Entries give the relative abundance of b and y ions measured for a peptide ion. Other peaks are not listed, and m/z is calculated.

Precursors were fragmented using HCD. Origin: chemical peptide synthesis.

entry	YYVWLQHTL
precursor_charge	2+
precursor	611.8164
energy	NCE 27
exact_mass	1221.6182
m/z         Intensität  Zuordnung
132.102     50          y1
327.134     911         b2
370.208     268         y3
426.202     206         b3
448.753     74          y7++
611.351     1000        y5
725.366     32          b5
797.430     728         y6
896.499     728         y7
1059.562    86          y8

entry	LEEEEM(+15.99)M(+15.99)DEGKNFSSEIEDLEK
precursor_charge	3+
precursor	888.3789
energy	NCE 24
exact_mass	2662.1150
m/z         Intensität  Zuordnung
147.113     160         y1
243.134     1000        b2
372.177     349         b3
389.239     119         y3
501.219     127         b4
504.266     107         y4
633.309     233         y5
719.857     81          y12++
734.284     172         b12++
746.393     255         y6
748.367     271         y13++
807.819     195         b13++
812.889     114         y14++
870.402     456         y15++
875.436     202         y7
943.920     256         y16++
962.468     521         y8
1017.438    402         y17++
1049.500    682         y9
1081.959    184         y18++
1146.480    429         y19++
1196.568    186         y10
1211.001    916         y20++
1275.523    214         y21++
1310.611    148         y11

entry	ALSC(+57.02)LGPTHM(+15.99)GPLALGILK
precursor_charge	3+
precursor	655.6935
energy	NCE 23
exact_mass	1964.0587
m/z         Intensität  Zuordnung
147.113     10          y1
185.128     258         b2
260.197     18          y2
272.160     70          b3
272.197     3           y5++
412.784     16          y8++
430.302     11          y4
432.191     58          b4
469.232     6           b9++
514.812     7           y10++
542.749     13          b10++
543.386     10          y5
545.275     83          b5
571.260     10          b11++
583.342     29          y11++
602.297     51          b6
614.424     16          y6
619.786     5           b12++
633.866     9           y12++
676.328     6           b13++
682.392     301         y13++
710.903     766         y14++
727.508     2           y7
767.445     324         y15++
796.900     6           b16++
800.397     3           b8
824.560     14          y8
847.460     197         y16++
853.442     6           b17++
881.582     27          y9
890.976     1000        y17++
947.518     12          y18++
1028.617    12          y10
1141.513    2           b11

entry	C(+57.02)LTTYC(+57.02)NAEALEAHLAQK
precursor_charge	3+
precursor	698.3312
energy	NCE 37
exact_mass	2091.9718
m/z         Intensität  Zuordnung
147.113     490         y1
274.122     1000        b2
275.171     97          y2
346.208     607         y3
375.170     557         b3
459.293     559         y4
596.352     675         y5
639.281     101         b5
667.389     621         y6
796.431     734         y7
909.515     653         y8
980.552     759         y9
1109.595    477         y10
1180.632    266         y11
1294.675    244         y12
1454.706    78          y13

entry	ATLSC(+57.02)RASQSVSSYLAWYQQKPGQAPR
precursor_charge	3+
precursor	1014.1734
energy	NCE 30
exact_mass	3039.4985
m/z         Intensität  Zuordnung
173.092     8           b2
175.119     59          y1
272.172     112         y2
343.209     79          y3
377.222     17          y7++
488.237     11          b9++
505.281     38          y9++
528.289     58          y5
531.753     40          b10++
581.288     49          b11++
586.812     91          y10++
624.804     42          b12++
625.342     1000        y6
668.320     36          b13++
679.852     204         y11++
689.340     12          b6
715.370     104         y12++
749.851     38          b14++
753.437     263         y7
760.377     14          b7
771.912     49          y13++
806.393     84          b15++
841.912     82          b16++
847.409     13          b8
881.495     224         y8
934.952     38          b17++
940.476     41          y16++
975.468     112         b9
1009.554    350         y9
1016.483    49          b18++
1033.526    18          y18++
1062.500    46          b10
1080.513    20          b19++
1144.542    34          b20++
1161.568    130         b11
1172.617    335         y10
1248.600    52          b12
1335.632    56          b13
1358.696    180         y11
1429.734    156         y12
1498.695    59          b14
1542.818    18          y13
1611.780    67          b15
1682.817    94          b16
1868.896    20          b17

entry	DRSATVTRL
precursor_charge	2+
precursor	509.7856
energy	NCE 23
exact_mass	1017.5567
m/z         Intensität  Zuordnung
132.102     13          y1
272.135     38          b2
389.251     8           y3
444.238     97          b8++
452.272     1000        y8++
531.252     9           b5
589.367     17          y5
630.321     34          b6
660.404     14          y6
731.368     14          b7
747.436     52          y7

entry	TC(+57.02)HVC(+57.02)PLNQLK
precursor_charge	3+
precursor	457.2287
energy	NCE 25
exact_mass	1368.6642
m/z         Intensität  Zuordnung
147.113     73          y1
200.076     5           b3++
251.653     6           y4++
260.197     68          y2
262.086     18          b2
329.625     326         b5++
356.721     500         y6++
378.152     238         b6++
388.255     46          y3
399.145     195         b3
434.694     65          b7++
436.737     113         y7++
486.271     20          y8++
491.715     23          b8++
498.213     226         b4
502.298     662         y4
554.800     92          y9++
555.745     46          b9++
615.382     186         y5
634.816     347         y10++
658.244     379         b5
712.435     1000        y6
755.296     20          b6
868.380     27          b7
872.466     53          y7
971.534     27          y8
982.423     8           b8
1110.482    7           b9

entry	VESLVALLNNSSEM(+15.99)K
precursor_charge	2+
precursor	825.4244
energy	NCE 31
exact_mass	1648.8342
m/z         Intensität  Zuordnung
147.113     255         y1
229.118     600         b2
294.148     211         y2
316.150     458         b3
429.234     261         b4
510.223     171         y4
528.303     75          b5
597.255     106         y5
599.340     127         b6
711.298     190         y6
825.341     548         y7
938.425     621         y8
1051.509    432         y9
1122.546    1000        y10
1221.614    315         y11